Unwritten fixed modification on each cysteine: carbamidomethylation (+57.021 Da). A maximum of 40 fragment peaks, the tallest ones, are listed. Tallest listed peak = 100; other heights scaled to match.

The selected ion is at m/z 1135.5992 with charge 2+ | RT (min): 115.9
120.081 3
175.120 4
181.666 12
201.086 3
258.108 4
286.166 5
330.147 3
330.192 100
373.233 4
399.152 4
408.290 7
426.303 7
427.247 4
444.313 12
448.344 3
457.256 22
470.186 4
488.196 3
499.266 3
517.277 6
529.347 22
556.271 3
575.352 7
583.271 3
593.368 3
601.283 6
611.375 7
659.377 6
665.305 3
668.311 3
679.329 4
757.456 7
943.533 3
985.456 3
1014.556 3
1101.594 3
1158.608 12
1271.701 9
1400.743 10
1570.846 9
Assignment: ETGEALVGIELGSAADLDGLLAR - firm
Modified residues: none | Molecular formula: C97H164N26O36 | Theoretical neutral mass: 2269.1802 Da | Intensity explained: 32% | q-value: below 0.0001 | Neutral mass: 2269.184 Da | Residues the ladder does not order: E1-A5, G8-I9, A15-D16, L17-D18, G19-A22
Assigned peaks:
| m/z | ion |
|---|---|
| 175.120 | y1 |
| 529.347 | y5 |
| 757.456 | y7 |
| 943.533 | y9 |
| 1014.556 | y10 |
| 1101.594 | y11 |
| 1158.608 | y12 |
| 1271.701 | y13 |
| 1400.743 | y14 |
| 1570.846 | y16 |
| 488.196 | b5 |
| 601.283 | b6 |
| 399.152 | b4-H2O |
| 470.186 | b5-H2O |
| 583.271 | b6-H2O |
| 258.108 | int. GEA |

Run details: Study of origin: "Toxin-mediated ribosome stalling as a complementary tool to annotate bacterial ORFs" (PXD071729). The sample was taken from Mycobacterium tuberculosis H37Rv. The protease here was trypsin. The mass spectrometer was Orbitrap Eclipse.